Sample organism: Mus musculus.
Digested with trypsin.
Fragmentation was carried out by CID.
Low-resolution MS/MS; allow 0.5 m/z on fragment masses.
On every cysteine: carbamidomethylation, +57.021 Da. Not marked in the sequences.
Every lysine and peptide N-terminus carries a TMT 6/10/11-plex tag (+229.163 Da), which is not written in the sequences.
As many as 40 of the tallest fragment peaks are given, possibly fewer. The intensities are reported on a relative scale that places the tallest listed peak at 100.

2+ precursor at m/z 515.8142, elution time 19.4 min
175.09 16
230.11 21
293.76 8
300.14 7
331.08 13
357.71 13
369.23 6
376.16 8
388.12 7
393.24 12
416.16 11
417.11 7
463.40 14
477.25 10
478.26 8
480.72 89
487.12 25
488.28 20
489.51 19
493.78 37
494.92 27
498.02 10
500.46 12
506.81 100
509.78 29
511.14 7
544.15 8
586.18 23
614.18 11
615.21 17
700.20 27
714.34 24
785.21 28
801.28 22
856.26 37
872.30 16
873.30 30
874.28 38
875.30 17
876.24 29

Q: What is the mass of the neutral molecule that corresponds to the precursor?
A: It is 1029.614 Da, since (m/z − 1.00728) × 2 gives that value.

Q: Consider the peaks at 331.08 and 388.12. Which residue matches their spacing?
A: The distance between the peaks is 57.04, which fits the residue mass of glycine (G), 57.02.

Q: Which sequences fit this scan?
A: TGVVQAAR 0.99

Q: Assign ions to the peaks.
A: 506.81 parent-18^2 | 856.26 b7 | 785.21 b6 | 700.20 y7 | 487.12 b3 | 714.34 b5 | 586.18 b4 | 175.09 y1 | 331.08 b1 | 544.15 y5 | 388.12 b2 | 300.14 y3-17